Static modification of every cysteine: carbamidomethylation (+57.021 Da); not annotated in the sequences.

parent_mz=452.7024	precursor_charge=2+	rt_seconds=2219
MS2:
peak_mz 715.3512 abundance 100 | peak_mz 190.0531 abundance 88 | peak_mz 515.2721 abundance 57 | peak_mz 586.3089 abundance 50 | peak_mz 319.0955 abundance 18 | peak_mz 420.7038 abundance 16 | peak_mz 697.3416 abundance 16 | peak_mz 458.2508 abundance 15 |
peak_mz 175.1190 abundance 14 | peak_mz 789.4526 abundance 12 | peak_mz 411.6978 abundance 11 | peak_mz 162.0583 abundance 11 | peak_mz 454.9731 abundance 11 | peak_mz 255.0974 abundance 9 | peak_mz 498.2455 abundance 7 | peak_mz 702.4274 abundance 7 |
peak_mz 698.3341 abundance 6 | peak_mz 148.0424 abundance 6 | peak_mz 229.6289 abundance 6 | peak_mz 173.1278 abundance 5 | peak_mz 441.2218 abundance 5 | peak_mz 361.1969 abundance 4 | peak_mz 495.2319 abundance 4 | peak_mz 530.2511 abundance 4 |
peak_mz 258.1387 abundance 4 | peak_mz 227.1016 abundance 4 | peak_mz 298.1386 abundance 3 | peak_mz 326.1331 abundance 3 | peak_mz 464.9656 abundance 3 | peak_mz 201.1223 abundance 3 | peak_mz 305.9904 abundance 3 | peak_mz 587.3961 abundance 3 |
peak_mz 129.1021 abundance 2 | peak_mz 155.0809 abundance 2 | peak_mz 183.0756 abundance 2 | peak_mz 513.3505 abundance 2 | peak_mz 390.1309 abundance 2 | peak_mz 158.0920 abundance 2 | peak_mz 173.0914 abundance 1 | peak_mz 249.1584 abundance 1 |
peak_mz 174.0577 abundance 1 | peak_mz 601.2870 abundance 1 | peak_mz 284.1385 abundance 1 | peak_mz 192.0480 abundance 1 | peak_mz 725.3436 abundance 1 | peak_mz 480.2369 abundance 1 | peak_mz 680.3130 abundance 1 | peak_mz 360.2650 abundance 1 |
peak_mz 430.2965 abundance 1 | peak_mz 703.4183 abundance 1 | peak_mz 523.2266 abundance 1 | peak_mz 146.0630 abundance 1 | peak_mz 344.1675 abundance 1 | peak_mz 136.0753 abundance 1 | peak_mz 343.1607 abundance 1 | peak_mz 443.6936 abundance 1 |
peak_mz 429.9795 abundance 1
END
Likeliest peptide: (ac)-M(ox)EAGPWR - 99%
Modifications: acetylation on the N-terminus and oxidation on M1; Molecular formula: C39H57N11O12S; Calculated mass: 903.3909 Da; Precursor mass error: -0.7 ppm; Share of listed intensity explained: 79%; Precursor neutral mass: 903.390 Da
Assigned peaks: [(175.1190, "y1"), (361.1969, "y2"), (458.2508, "y3"), (515.2721, "y4"), (258.1387, "y4^2+"), (586.3089, "y5"), (715.3512, "y6"), (190.0531, "b1"), (319.0955, "b2"), (390.1309, "b3"), (158.0920, "y1-17"), (344.1675, "y2-17"), (441.2218, "y3-17"), (498.2455, "y4-17"), (697.3416, "y6-18"), (255.0974, "b2-64"), (326.1331, "b3-64"), (162.0583, "a1"), (420.7038, "precursor-64^2+"), (443.6936, "precursor-18^2+"), (155.0809, "internal-GP"), (284.1385, "internal-PW")]

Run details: The sample is from Homo sapiens. Digest: trypsin. The method of fragmentation was HCD.